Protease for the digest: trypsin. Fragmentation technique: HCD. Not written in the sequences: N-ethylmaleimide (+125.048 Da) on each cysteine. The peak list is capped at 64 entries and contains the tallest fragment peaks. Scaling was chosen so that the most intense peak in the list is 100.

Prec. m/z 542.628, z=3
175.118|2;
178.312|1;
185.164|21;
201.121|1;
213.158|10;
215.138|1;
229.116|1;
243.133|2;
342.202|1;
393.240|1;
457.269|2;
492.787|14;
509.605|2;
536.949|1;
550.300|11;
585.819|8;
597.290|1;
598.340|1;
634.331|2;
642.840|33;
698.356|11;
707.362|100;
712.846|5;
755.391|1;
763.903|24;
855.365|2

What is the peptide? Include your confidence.
#1 VLENADAQAVGIGGRR - 99%

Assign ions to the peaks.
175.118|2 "y1+";
178.312|1 "?";
185.164|21 "a2+";
201.121|1 "?";
213.158|10 "b2+";
215.138|1 "internal LE-CO";
229.116|1 "?";
243.133|2 "internal LE";
342.202|1 "b3+";
393.240|1 "y8++";
457.269|2 "y9++";
492.787|14 "y10++";
509.605|2 "y15+++";
536.949|1 "p-NH3+++";
550.300|11 "y11++";
585.819|8 "y12++";
597.290|1 "?";
598.340|1 "y6-NH3+";
634.331|2 "y13-NH3++";
642.840|33 "y13++";
698.356|11 "y14-H2O++";
707.362|100 "y14++";
712.846|5 "?";
755.391|1 "y15-NH3++";
763.903|24 "y15++";
855.365|2 "?"